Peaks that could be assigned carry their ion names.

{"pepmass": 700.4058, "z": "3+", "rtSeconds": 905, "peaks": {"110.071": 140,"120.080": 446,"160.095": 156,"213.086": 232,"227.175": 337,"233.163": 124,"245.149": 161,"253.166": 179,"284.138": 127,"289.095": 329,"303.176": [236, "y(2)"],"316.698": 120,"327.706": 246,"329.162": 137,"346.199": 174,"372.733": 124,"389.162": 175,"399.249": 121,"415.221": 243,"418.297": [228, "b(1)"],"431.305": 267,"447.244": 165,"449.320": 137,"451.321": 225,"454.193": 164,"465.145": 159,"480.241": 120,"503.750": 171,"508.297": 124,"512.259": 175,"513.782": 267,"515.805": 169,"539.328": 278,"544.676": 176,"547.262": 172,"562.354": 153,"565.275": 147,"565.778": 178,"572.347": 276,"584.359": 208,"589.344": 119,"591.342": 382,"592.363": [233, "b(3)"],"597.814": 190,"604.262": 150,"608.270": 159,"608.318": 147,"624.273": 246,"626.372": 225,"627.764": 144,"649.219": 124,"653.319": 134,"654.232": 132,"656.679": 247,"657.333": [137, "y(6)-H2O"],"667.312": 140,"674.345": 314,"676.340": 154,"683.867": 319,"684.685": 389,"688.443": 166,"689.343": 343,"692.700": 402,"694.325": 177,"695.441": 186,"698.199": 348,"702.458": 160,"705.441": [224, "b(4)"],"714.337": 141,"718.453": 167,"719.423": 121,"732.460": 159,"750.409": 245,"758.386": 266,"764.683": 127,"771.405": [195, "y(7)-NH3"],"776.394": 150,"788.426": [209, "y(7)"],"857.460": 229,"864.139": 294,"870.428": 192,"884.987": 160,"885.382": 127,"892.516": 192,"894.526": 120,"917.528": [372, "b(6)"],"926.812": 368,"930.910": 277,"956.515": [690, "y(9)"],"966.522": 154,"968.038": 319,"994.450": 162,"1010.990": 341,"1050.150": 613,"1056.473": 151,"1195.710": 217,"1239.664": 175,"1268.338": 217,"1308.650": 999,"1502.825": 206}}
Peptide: [+304.2071]-LSSLPDLIPALTAAEQR, good, 90%
Modified residues: a TMTpro tag on the N-terminus | Formula: C87[13C]7H160N22[15N]2O29 | Theoretical neutral mass: 2098.1959 Da | Error: -0.1 ppm | Matched intensity: 11% | Bond coverage: 7 of 16 | Protein match: Serine/threonine-protein phosphatase 4 regulatory subunit 4 (PPP4R4, Q6NUP7) | Position in protein: 477-493 | Taxon: Homo sapiens | Order taken from the database: P5-D6, P9-A10, L11-E15, Q16-R17

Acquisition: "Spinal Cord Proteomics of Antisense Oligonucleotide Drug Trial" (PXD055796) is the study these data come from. The origin of the sample is Homo sapiens. Sample conditions: run type: fraction series; material: spinal cord tissue; extract: high-pH reversed-phase peptide fraction; fraction: 23. The enzyme used for digestion was trypsin. Run on Orbitrap Astral, fragmented with HCD.